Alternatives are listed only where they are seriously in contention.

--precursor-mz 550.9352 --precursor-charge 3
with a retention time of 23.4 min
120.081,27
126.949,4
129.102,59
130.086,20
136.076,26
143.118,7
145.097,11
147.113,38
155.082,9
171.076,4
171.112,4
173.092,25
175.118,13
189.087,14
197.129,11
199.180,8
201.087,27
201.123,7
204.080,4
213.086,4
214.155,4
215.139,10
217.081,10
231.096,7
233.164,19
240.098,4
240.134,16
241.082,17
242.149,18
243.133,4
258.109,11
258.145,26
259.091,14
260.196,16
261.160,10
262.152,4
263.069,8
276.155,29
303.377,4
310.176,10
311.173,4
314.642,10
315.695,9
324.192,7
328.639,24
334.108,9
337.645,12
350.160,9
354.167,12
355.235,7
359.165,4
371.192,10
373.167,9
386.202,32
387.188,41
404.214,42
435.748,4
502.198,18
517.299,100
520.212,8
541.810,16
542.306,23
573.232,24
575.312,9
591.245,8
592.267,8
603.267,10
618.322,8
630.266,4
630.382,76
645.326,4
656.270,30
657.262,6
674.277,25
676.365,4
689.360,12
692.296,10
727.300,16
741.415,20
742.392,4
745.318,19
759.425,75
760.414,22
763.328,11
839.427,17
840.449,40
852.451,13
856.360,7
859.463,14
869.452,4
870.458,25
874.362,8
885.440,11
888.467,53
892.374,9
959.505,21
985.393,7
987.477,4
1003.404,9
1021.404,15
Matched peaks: 147.113 [y1], 276.155 [y2], 404.214 [y3], 517.299 [y4], 630.382 [y5], 315.695 [y5(2+)], 759.425 [y6], 888.467 [y7], 959.505 [y8], 258.145 [b2], 520.212 [b4], 591.245 [b5], 692.296 [b6], 763.328 [b7], 892.374 [b8], 129.102 [y1-18], 130.086 [y1-17], 386.202 [y3-18], 387.188 [y3-17], 741.415 [y6-18], 742.392 [y6-17], 870.458 [y7-18], 240.134 [b2-18], 502.198 [b4-18], 573.232 [b5-18], 674.277 [b6-18], 337.645 [b6-18(2+)], 745.318 [b7-18], 373.167 [b7-18(2+)], 874.362 [b8-18], 1003.404 [b9-18], 145.097 [AT-28 internal], 155.082 [AT-18 internal], 173.092 [AT internal], 201.087 [AE internal], 214.155 [LQ-28 internal], 215.139 [EL-28 internal], 231.096 [EE-28 internal], 240.098 [QE-18 internal], 241.082 [EE-18 internal], 242.149 [LQ internal], 243.133 [EL internal], 258.109 [QE internal], 259.091 [EE internal], 263.069 [M(ox)D internal], 334.108 [M(ox)DA internal], 355.235 [LLQ internal], 371.192 [LQE internal]
Potential peptides:
  EKM(ox)DATAEELLQEK: 99%
PTMs: oxidation on M3
Formula: C68H115N17O28S
Monoisotopic mass: 1649.7818 Da
Precursor error: +1.2 ppm
Explained intensity: 64%
Bond coverage: 11 of 13
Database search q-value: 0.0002
Order not fixed by the main ion series: E1-K2, M3-D4

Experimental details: The sample was digested using trypsin. The data were collected using HCD fragmentation.